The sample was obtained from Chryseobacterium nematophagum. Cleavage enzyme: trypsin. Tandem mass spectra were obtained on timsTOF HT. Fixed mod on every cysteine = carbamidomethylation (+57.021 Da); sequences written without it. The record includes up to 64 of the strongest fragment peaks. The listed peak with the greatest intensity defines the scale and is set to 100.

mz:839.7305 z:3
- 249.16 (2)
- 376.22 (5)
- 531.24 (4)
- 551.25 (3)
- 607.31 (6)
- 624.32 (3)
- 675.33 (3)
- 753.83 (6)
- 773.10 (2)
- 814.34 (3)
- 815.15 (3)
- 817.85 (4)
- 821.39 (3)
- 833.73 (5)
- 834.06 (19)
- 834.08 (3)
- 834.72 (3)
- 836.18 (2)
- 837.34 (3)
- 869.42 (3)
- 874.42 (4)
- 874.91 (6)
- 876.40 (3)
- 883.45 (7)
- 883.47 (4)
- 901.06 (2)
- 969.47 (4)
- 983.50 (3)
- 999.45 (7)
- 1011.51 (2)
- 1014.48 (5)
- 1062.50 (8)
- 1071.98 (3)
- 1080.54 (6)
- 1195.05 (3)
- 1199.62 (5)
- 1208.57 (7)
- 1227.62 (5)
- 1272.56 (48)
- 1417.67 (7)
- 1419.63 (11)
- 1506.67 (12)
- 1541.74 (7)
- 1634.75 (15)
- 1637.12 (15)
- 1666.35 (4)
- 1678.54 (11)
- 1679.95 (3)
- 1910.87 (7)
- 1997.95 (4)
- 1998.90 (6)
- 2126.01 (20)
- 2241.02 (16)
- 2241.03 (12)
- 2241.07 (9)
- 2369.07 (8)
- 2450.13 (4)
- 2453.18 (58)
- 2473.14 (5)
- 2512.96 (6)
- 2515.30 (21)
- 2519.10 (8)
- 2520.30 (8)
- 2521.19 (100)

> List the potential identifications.
YIDKSYIQSFPNQGHTM(ox)N(deam)ASAK
Confidence: 85%
Other contenders: YIDKSYIQSFPNQ(deam)GHTM(ox)NASAK (prob. 10%)

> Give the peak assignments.
y4 376.22 | y8 876.40 | y10 2+ 531.24 | y12 1272.56 | y13 1419.63 | y14 1506.67 | y14 2+ 753.83 | y15 1634.75 | y15 2+ 817.85 | y16 2+ 874.42 | y17 1910.87 | y18 2+ 999.45 | y19 2126.01 | y20 2241.02 | b5 607.31 | b7 883.45 | b8 1011.51 | b14 2+ 821.39 | y9-CH4SO 869.42 | y12-CH4SO 1208.57 | b9-H2O 1080.54 | b10-H2O 1227.62 | a2 249.16 | prec-H2O 3+ 833.73 | prec-NH3 3+ 834.06

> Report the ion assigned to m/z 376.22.
The ion at m/z 376.22 is y4, corresponding to the last 4 residues (ASAK), charge 1+.

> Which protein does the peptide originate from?
Alpha/beta hydrolase (D1632_03905, A0A3M7LG72), residues 281 to 302.

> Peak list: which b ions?
b5, b7, b8 and b14.

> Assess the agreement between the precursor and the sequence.
Computed m/z 839.7287, giving +2.2 ppm error.